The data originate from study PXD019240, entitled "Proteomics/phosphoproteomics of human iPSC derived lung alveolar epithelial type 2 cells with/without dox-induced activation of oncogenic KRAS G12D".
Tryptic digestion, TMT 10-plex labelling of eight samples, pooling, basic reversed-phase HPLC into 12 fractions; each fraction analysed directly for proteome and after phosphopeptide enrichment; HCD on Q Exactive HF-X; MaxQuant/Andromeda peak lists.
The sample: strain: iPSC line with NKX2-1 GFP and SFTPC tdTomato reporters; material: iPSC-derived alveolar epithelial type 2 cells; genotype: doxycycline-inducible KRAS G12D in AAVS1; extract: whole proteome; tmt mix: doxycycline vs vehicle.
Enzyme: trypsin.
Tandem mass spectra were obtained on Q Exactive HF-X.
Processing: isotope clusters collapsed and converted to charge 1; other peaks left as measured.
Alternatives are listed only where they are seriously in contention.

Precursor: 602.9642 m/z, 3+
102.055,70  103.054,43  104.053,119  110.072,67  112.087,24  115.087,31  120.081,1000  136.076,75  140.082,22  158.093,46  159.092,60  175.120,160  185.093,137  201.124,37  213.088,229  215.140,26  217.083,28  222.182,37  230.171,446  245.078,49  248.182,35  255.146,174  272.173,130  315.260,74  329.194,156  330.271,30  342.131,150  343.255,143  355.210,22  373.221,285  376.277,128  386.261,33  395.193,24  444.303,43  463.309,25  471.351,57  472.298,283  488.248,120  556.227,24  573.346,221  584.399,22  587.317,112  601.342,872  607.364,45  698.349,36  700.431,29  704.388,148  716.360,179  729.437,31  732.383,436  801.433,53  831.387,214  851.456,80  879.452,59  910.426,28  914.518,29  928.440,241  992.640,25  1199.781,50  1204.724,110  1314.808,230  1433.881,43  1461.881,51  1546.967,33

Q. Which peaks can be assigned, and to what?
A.
102.055	immonium E
104.053	immonium M
112.087	immonium R-NH3
120.081	immonium F
158.093	y1-NH3
175.120	y1
185.093	PD-CO internal
213.088	PD internal
217.083	DT internal
230.171	cleaved tag
245.078	DE internal
255.146	y2-NH3
272.173	y2
315.260	a1
342.131	PDE internal
343.255	b1
355.210	y3-H2O
373.221	y3
444.303	a2
472.298	b2
488.248	y4
556.227	PDEVD internal
573.346	a3
587.317	y5
601.342	b3
698.349	y6-H2O
704.388	a4
716.360	y6
732.383	b4
831.387	y7
851.456	a5
879.452	b5
910.426	y8-H2O
928.440	y8

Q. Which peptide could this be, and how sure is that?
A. [TMT6plex]-LEEMFPDEVDTPR - firm, 99%

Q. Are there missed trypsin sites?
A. No.

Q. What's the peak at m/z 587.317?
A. The m/z 587.317 peak is y5, meaning the last 5 residues (VDTPR), charge 1+.

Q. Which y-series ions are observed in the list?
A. y1, y2, y3, y4, y5, y6, y7 and y8.